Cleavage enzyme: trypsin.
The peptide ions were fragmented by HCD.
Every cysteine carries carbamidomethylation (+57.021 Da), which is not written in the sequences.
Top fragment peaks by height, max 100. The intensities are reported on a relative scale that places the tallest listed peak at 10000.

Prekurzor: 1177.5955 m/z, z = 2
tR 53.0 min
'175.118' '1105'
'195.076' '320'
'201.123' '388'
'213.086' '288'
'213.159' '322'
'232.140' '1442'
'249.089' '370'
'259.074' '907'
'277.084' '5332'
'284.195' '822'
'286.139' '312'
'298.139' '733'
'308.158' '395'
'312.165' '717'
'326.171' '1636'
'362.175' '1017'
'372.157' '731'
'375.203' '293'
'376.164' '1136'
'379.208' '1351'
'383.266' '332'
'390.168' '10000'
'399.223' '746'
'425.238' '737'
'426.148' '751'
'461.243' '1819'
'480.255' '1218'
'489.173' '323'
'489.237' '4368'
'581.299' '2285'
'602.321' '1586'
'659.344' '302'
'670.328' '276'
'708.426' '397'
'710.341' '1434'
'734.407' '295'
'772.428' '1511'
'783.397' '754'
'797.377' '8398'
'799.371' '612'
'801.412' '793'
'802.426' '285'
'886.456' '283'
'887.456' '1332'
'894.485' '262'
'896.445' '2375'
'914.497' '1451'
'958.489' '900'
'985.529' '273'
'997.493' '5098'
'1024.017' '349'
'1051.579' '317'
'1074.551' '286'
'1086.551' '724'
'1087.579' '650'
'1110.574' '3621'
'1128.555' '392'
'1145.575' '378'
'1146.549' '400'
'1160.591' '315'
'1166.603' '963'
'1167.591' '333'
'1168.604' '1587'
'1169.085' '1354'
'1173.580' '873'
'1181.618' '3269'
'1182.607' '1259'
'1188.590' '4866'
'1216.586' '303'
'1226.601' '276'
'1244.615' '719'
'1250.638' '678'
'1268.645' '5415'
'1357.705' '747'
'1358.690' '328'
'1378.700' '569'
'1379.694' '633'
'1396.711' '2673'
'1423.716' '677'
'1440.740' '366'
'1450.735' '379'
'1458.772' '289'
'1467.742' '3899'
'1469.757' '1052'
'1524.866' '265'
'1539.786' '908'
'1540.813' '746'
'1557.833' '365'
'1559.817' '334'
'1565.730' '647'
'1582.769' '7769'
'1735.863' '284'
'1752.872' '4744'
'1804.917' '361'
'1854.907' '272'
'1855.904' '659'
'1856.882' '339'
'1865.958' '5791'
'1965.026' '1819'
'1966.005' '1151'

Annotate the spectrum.
- 390.168: b3
- 797.377: y7
- 1582.769: y15
- 1865.958: y17
- 1268.645: y12
- 277.084: b2
- 997.493: y9
- 1752.872: y16
- 489.237: b4
- 1467.742: y14
- 1110.574: y10
- 1181.618: y11
- 1396.711: y13
- 896.445: y8
- 581.299: y5
- 461.243: a4
- 1965.026: y18
- 326.171: b3-CH4SO
- 602.321: b5
- 772.428: b6
- 232.140: y2
- 710.341: y6
- 1169.085: precursor-NH3(2+)
- 379.208: y3
- 887.456: b7
- 480.255: y4
- 175.118: y1
- 362.175: a3
- 259.074: b2-H2O
- 958.489: b8
- 1173.580: b10
- 284.195: internal LK[+42.0106]
- 1357.705: b12
- 399.223: internal LK[+42.0106]D
- 425.238: b4-CH4SO
- 372.157: b3-H2O
- 1086.551: b9
- 1244.615: b11
- 1250.638: y12-H2O
- 1565.730: y15-NH3
- 1379.694: y13-H2O iso1
- 1378.700: y13-H2O
- 708.426: b6-CH4SO
- 201.123: internal TV
- 249.089: a2
- 1440.740: b13-H2O
- 383.266: internal VLK[+42.0106]
- 213.159: internal LV
- 286.139: internal K[+42.0106]D
- 213.086: b2-CH4SO
- 1226.601: b11-H2O
- 894.485: b8-CH4SO

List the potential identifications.
1) M[+15.9949]ELVLK[+42.0106]DAQSALTVSETTFGR (prob. 99%)

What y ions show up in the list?
y1, y2, y3, y4, y5, y6, y7, y8, y9, y10, y11, y12, y13, y14, y15, y16, y17 and y18.

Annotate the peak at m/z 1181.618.
The peak at m/z 1181.618 is assigned to y11, which represents the last 11 residues (ALTVSETTFGR), charge 1+.

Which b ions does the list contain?
b2, b3, b4, b5, b6, b7, b8, b9, b10, b11 and b12.

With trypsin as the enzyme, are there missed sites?
Count: 0.